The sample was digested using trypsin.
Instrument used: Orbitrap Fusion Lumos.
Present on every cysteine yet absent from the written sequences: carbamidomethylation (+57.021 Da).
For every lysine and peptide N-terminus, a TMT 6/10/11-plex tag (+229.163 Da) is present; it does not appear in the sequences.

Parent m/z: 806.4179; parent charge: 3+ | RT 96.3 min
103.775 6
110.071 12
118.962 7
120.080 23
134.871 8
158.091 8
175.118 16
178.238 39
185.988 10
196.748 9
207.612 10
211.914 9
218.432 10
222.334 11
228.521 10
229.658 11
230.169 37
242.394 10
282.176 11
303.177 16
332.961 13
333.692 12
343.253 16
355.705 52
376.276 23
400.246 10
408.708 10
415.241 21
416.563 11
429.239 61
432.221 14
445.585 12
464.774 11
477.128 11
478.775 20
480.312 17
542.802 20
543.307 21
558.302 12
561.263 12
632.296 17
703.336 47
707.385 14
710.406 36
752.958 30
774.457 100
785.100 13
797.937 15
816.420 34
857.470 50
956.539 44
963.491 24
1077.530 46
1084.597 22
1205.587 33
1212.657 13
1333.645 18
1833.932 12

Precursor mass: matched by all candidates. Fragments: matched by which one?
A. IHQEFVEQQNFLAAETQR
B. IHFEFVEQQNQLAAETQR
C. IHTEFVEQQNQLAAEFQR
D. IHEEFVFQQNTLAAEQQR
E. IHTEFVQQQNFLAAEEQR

E fits best. Matches among the b and y ions: 4 for A, 4 for B, 10 for C, 4 for D and 22 for E.

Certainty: confident
Marked peaks: 175.118 = y1, 303.177 = y2, 432.221 = y3, 561.263 = y4, 632.296 = y5, 703.336 = y6, 816.420 = y7, 963.491 = y8, 1077.530 = y9, 1205.587 = y10, 1333.645 = y11, 343.253 = b1, 480.312 = b2, 710.406 = b4, 355.705 = b4(2+), 857.470 = b5, 429.239 = b5(2+), 956.539 = b6, 478.775 = b6(2+), 1084.597 = b7, 542.802 = b7(2+), 1212.657 = b8, 158.091 = y1-NH3, 282.176 = b3-H2O(2+), 110.071 = H immonium, 120.080 = F immonium, 230.169 = tag ion, 543.307 = b7(2+) M+1